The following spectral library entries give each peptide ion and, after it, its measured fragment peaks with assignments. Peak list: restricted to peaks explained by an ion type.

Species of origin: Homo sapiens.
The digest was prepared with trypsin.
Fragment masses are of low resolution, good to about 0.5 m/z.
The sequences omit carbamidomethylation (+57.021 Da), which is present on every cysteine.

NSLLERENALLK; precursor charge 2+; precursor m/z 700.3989
260.16 12 y2
315.19 11 b3
514.41 24 b9^2
529.24 9 a5
600.24 24 y10^2
826.54 12 y7-17
843.73 32 y7
956.48 14 b8
972.60 13 y8
1027.49 41 b9
1028.60 11 b9+i
1085.73 14 y9
1112.64 13 a10
1123.59 11 b10-17
1124.56 9 b10-17+i
1140.59 100 b10
1141.57 41 b10+i
1225.79 9 a11
1236.83 9 b11-17
1253.68 77 b11
1254.67 42 b11+i
Assignment confidence: firm, 99%

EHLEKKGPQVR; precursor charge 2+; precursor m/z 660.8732
491.11 4 b4-18
527.75 3 y9^2
556.43 15 y5
596.59 4 y10^2
620.57 2 b5-17
652.12 100 precursor-18^2
684.46 8 y6
747.67 4 b6-18
765.50 3 b6
812.49 4 y7
813.61 3 y7+i
Assignment confidence: firm, 99%

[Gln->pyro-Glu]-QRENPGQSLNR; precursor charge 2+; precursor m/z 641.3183
268.18 15 b2
272.08 6 y2-17
369.33 7 a3
397.30 21 b3
434.40 10 y8-18^2
489.49 11 y4
511.23 34 b4
512.34 12 b4+i
632.46 100 precursor-18^2
674.30 10 y6
771.38 67 y7
772.42 18 y7+i
793.35 12 b7
885.51 28 y8
886.44 6 y8+i
993.55 11 b9
994.45 7 b9+i
1014.44 14 y9
1107.50 21 b10
1108.44 18 b10+i
Assignment confidence: firm, 99%

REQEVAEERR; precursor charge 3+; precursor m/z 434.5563
158.12 8 y1-17
166.14 35 y2^2
175.08 13 y1
272.22 12 b4^2
339.77 29 y8^3
356.96 100 b6^2
428.89 44 precursor-18^3
508.67 13 y8^2
543.32 26 b4
564.65 28 b9^2 or y9-18^2
572.46 17 y4-17
573.34 33 y9^2
642.39 7 b5
643.42 16 y5-17
644.37 7 y5-17+i
842.52 15 b7
971.62 10 b8
Assignment confidence: firm, 99%

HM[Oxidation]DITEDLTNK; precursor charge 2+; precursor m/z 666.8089
285.13 16 b2
475.29 47 y4
486.21 24 b8^2
598.55 25 y10^2
657.73 100 precursor-18^2
743.43 17 b6
820.29 34 y7
821.31 11 y7+i
858.33 37 b7
1048.42 55 y9
1195.38 46 y10
1196.51 20 y10+i
Assignment confidence: firm, 99%

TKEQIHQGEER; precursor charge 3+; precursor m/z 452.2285
175.07 2 y1
212.08 3 b2-18
230.15 4 b2
304.09 17 y2
309.54 4 y5^2
359.12 7 b3
369.24 10 b6^2 or y6-18^2
378.22 13 y6^2
418.65 21 y10^3
433.26 15 y3 or b7^2
435.10 19 y7^2
490.04 26 y4
490.90 6 y4+i
526.35 19 b9^2
554.42 81 y9-18^2
563.39 100 y9^2
618.30 17 y5
619.29 8 y5+i
627.28 6 y10^2
737.32 5 b6
755.32 4 y6
756.33 2 y6+i
Assignment confidence: firm, 99%